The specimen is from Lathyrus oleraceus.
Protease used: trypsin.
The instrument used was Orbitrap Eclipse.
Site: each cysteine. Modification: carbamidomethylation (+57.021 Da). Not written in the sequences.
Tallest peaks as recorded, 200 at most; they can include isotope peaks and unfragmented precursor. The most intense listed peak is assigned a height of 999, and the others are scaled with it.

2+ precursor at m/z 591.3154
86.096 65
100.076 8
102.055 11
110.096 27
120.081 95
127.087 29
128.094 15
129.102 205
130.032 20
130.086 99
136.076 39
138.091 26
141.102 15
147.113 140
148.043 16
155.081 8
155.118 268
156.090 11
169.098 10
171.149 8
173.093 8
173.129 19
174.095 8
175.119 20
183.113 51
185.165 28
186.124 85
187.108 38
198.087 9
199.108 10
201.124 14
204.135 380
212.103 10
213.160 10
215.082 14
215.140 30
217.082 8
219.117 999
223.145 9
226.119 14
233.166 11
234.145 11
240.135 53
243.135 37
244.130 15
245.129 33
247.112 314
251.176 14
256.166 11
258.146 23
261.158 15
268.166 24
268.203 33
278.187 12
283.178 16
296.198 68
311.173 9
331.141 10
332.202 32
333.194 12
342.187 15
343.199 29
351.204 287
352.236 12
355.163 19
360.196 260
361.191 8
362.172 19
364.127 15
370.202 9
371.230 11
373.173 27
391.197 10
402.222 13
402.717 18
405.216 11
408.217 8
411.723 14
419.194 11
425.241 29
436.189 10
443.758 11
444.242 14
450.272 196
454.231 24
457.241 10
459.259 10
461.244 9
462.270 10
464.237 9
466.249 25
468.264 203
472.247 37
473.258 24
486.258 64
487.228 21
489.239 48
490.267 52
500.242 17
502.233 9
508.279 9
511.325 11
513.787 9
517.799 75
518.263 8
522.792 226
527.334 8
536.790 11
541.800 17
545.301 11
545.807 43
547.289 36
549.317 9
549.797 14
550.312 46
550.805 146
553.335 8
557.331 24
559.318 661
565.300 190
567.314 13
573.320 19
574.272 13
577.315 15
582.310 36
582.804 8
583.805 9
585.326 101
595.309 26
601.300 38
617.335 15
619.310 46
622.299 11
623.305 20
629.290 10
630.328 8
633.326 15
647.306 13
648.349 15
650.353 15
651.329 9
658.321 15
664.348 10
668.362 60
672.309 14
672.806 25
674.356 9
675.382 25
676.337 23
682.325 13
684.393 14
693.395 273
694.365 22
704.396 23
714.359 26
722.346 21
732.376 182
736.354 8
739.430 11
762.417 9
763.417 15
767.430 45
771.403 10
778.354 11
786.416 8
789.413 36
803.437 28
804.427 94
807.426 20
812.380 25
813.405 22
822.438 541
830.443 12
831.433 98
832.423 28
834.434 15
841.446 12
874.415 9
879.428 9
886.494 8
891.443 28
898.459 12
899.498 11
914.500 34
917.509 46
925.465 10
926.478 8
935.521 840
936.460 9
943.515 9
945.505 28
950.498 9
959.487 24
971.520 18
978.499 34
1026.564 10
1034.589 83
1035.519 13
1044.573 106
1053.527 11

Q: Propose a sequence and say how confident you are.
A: M(+15.99)VIEKDVFGK (firm)

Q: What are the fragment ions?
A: 86.096 [immonium L/I], 102.055 [immonium E], 120.081 [immonium F], 129.102 [y1-18], 130.086 [y1-17], 147.113 [y1], 183.113 [b2-64], 185.165 [int(VI-28)], 186.124 [y2-18], 187.108 [y2-17], 204.135 [y2], 213.160 [int(VI)], 215.140 [int(IE-28)], 219.117 [a2], 240.135 [int(EK-18)], 243.135 [int(IE)], 244.130 [int(KD)], 247.112 [b2], 258.146 [int(EK)], 296.198 [b3-64], 332.202 [a3], 333.194 [y3-18], 342.187 [b3-18], 343.199 [int(KDV)], 351.204 [y3], 355.163 [int(EKD-18)], 360.196 [b3], 362.172 [int(DVF)], 371.230 [int(IEK)], 373.173 [int(EKD)], 402.717 [y7-18^2], 411.723 [y7^2], 419.194 [int(DVFG)], 425.241 [b4-64], 450.272 [y4], 459.259 [y8-18^2], 461.244 [a4], 468.264 [y8^2], 486.258 [int(IEKD)], 489.239 [b4], 490.267 [int(KDVF)], 517.799 [y9^2], 518.263 [b9^2], 547.289 [y5-18], 553.335 [b5-64], 559.318 [prec-64^2], 565.300 [y5], 582.310 [prec-18^2], 582.804 [prec-17^2], 617.335 [b5], 668.362 [b6-64], 675.382 [y6-18], 693.395 [y6], 767.430 [b7-64], 803.437 [a7], 804.427 [y7-18], 822.438 [y7], 831.433 [b7], 914.500 [b8-64], 917.509 [y8-18], 935.521 [y8], 950.498 [a8], 971.520 [b9-64], 978.499 [b8], 1034.589 [y9], 1035.519 [b9]

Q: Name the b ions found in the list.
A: b2, b3, b4, b5, b7, b8 and b9.

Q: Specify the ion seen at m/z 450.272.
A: The signal at m/z 450.272 is annotated y4: the last 4 residues (VFGK), charge 1+.